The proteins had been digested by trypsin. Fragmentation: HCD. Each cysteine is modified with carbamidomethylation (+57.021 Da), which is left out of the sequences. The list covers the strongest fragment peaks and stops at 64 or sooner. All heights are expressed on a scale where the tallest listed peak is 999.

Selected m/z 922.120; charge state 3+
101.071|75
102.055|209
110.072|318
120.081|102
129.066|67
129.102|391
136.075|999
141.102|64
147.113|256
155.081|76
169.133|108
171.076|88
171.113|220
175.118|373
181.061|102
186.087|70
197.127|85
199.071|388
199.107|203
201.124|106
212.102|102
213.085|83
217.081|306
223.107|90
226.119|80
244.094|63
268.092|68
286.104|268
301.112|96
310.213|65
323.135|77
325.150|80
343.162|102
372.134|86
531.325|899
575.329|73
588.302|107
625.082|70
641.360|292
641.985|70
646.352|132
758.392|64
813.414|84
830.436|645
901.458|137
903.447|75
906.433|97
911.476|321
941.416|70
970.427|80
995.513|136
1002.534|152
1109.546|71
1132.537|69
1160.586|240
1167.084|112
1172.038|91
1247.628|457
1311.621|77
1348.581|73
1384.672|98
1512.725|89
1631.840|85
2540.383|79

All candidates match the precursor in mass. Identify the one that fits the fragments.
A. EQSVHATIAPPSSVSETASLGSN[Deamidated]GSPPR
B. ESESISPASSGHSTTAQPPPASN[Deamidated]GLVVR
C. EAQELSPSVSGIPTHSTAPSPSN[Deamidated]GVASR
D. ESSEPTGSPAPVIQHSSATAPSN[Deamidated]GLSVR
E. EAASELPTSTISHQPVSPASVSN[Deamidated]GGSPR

D (ESSEPTGSPAPVIQHSSATAPSN[Deamidated]GLSVR). Matched b and y ions stand at 1 for A, 2 for B, 1 for C, 14 for D and 1 for E.

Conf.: 0.99
Marked peaks: 175.118 [y1 +R]; 531.325 [y5]; 646.352 [y6 +N[Deamidated]]; 830.436 [y8 +PS]; 901.458 [y9 +A]; 1002.534 [y10 +T]; 1160.586 [y12 +SA]; 1247.628 [y13 +S]; 1384.672 [y14 +H]; 1512.725 [y15 +Q]; 813.414 [y16++ +I]; 911.476 [y18++ +PV]; 995.513 [y20++ +PA]; 217.081 [b2 +ES]; 1109.546 [y23-NH3++]; 199.071 [b2-H2O]; 286.104 [b3-H2O]; 102.055 [a1]; 169.133 [int(PV-CO)]; 171.113 [int(GL)]; 197.127 [int(PV)]; 199.107 [int(PT)]; 201.124 [int(LS)]; 310.213 [int(PVI)]; 343.162 [int(PTGS)]; 575.329 [int(PVIQH)]; 101.071 [Imm-Q]; 110.072 [Imm-H]